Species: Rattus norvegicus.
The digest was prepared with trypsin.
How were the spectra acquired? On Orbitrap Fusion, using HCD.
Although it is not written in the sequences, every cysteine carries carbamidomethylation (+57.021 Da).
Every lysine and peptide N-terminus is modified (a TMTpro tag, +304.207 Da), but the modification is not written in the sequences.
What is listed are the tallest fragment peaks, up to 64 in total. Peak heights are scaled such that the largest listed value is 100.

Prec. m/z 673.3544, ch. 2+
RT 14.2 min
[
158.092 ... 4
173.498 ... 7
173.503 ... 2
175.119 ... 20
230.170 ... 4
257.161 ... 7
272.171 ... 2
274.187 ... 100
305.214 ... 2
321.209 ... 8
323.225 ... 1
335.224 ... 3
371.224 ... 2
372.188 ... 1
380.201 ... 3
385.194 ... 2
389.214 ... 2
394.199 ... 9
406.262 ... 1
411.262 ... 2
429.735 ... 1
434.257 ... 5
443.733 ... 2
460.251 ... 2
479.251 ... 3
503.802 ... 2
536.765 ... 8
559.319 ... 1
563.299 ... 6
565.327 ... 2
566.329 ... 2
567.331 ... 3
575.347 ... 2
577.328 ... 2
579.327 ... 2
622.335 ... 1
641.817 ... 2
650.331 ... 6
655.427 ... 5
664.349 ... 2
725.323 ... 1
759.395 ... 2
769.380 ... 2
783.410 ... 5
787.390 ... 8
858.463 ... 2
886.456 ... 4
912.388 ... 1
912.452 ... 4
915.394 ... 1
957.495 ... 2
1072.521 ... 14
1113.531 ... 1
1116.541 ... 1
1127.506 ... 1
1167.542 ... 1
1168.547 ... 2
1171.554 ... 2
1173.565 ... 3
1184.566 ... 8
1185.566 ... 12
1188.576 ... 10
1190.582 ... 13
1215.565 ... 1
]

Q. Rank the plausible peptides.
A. EESHVADVR (99%)

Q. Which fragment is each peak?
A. y(2) 274.19, y(1) 175.12, b(7) 1072.52, b(4)^2+ 394.20, b(4) 787.39, b(7)^2+ 536.77, y(2)-NH3 257.16, b(2) 563.30, b(3) 650.33, b(1) 434.26, y(7) 783.41, y(8) 912.45, y(1)-NH3 158.09, b(5) 886.46, b(6)^2+ 479.25, y(3) 389.21, b(5)^2+ 443.73, b(4)-H2O 769.38, a(4) 759.40, b(6) 957.50, y(4) 460.25, precursor-H2O^2+ 664.35, b(4)-H2O^2+ 385.19, a(5) 858.46, whole tag 305.21, a(1) 406.26, y(3)-NH3 372.19, y(5) 559.32, a(3) 622.34

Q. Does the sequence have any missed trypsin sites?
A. Zero missed sites.

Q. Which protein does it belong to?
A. MIA SH3 domain ER export factor 3 (Mia3, A0ABK0LMS4), residues 799 to 807 (shared; other genes: 1).

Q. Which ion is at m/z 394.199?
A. m/z 394.199 is due to b(4)^2+, that is, the first 4 residues (EESH), charge 2+.